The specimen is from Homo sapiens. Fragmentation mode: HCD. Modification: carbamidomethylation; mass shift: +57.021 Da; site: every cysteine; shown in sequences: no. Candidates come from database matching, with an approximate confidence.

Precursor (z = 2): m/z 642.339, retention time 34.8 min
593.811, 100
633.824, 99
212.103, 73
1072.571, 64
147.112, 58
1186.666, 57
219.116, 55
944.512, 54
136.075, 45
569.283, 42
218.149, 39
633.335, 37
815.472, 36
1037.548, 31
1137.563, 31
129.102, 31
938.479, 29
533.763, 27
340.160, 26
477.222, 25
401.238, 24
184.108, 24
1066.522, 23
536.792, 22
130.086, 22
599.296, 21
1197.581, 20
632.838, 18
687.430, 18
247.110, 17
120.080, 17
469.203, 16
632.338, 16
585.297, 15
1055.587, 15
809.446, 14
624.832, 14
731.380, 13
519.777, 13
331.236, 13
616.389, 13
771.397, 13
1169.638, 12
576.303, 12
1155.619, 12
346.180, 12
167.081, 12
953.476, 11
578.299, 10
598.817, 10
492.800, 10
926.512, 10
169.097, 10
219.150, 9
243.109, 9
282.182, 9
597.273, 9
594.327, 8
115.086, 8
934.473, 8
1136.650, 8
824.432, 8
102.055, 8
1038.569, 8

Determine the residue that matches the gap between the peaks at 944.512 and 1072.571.
The distance between the peaks is 128.059, which fits the residue mass of glutamine (Q), 128.059.

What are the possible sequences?
PNQEQARELAK
Posterior probability: 0.99

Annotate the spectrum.
102.055 [immonium E]; 129.102 [y1-H2O]; 130.086 [y1-NH3]; 147.112 [y1]; 184.108 [a2]; 212.103 [b2]; 218.149 [y2]; 219.150 [y2 isotope]; 243.109 [internal-NQ]; 331.236 [y3]; 340.160 [b3]; 469.203 [b4]; 477.222 [b8++]; 533.763 [b9++]; 536.792 [y9++]; 569.283 [b10++]; 585.297 [y10-NH3++]; 593.811 [y10++]; 633.335 [p-H2O++]; 633.824 [p-NH3++]; 815.472 [y7]; 926.512 [y8-H2O]; 944.512 [y8]; 1066.522 [b9]; 1072.571 [y9]; 1137.563 [b10]

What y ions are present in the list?
y1, y2, y3, y7, y8, y9 and y10.